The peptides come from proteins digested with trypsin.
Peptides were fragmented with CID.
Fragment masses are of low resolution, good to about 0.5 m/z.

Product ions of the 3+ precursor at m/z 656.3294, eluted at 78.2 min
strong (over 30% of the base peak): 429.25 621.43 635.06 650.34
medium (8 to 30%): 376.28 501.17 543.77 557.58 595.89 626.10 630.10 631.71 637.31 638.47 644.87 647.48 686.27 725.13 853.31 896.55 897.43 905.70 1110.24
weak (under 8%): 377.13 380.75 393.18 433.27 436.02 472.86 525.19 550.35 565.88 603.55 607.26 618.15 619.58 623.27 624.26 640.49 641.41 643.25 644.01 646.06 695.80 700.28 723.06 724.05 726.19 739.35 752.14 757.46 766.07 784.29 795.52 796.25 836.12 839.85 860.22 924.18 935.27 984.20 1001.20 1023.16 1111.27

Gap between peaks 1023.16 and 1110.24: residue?
Difference 87.08, in line with serine (S) (residue mass 87.03).

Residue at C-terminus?
Arginine, R.

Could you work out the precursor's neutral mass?
1965.966 Da; that is (m/z − 1.00728) times 3.

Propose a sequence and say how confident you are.
[TMT6plex]-RLWGDSGIQEC[Carbamidomethyl]FNR
Confidence: confident, 99%
Other possibilities: none close

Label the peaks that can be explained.
ion	m/z
y3	436.02
y4	595.89
y5	725.13
y6	853.31
y8	1023.16
y9	1110.24
b5(2+)	429.25
b7(2+)	501.17
b8(2+)	557.58
b9(2+)	621.43
b10(2+)	686.27
b12(2+)	839.85
b13(2+)	897.43
precursor-H2O(3+)	650.34
y5 13C	726.19
y9 13C	1111.27

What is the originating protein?
Guanine nucleotide-binding protein G(o) subunit alpha (Gnao1, P18872), residues 130 to 143.

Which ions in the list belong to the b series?
b5, b7, b8, b9, b10, b12 and b13.